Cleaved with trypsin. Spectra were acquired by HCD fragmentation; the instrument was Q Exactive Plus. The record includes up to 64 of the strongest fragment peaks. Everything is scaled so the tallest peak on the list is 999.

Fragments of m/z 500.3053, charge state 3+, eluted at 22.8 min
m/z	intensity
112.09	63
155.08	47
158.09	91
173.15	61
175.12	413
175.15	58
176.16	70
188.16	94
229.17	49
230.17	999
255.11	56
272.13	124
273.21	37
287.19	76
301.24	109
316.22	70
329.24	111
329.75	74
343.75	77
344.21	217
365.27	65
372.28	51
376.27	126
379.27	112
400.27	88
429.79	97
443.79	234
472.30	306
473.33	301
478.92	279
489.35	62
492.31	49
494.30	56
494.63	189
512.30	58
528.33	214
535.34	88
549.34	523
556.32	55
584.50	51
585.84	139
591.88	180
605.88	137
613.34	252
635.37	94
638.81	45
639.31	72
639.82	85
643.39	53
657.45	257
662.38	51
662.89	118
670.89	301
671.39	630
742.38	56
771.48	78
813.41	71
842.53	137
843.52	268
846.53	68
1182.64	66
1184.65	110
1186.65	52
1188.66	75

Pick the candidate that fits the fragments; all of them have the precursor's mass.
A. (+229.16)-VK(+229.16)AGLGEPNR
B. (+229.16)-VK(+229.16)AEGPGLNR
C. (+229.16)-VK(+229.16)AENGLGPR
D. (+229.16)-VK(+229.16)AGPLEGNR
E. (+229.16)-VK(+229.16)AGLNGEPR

Best fit: B

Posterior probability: 99%
Peak assignments: 112.09 is R-17 immonium, 158.09 is y1-17, 175.12 is y1, 230.17 is tag ion, 272.13 is y2-17, 301.24 is a1, 329.24 is b1, 343.75 is b2^2, 379.27 is b3^2, 443.79 is b4^2, 472.30 is b5^2, 494.30 is prec-18^3, 494.63 is prec-17^3, 549.34 is b7^2, 556.32 is y5, 585.84 is y9^2, 605.88 is b8^2, 613.34 is y6, 742.38 is y7, 813.41 is y8